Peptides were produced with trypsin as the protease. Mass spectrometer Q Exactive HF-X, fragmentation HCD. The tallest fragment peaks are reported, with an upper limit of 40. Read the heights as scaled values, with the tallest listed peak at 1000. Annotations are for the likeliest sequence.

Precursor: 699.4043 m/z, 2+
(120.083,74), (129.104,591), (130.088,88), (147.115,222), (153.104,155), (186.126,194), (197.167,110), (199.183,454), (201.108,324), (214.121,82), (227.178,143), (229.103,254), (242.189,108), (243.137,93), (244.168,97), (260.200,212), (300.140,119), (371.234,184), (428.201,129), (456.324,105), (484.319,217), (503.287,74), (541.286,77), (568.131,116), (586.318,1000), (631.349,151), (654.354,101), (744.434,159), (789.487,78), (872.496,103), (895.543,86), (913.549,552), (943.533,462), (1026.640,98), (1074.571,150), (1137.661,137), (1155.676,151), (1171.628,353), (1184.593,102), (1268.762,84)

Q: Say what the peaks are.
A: 147.12 is y1, 260.20 is y2, 503.29 is y4, 631.35 is y5, 744.43 is y6, 872.50 is y7, 943.53 is y8, 1074.57 is y9, 1171.63 is y10, 586.32 is y10^2, 227.18 is b2, 129.10 is y1-18, 130.09 is y1-17, 371.23 is y3-17, 199.18 is a2, 201.11 is internal PM-28, 229.10 is internal PM, 300.14 is internal PMA, 428.20 is internal PMAQ, 541.29 is internal PMAQI

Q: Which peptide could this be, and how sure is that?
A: IIPMAQIQDQLK (confidence 0.99)
Likely co-fragmented peptide: KLELPSGVAIEIK [z=2] - 242.19 is b2, 484.32 is b4, 913.55 is y9, 1137.66 is b11, 1155.68 is y11, 1268.76 is y12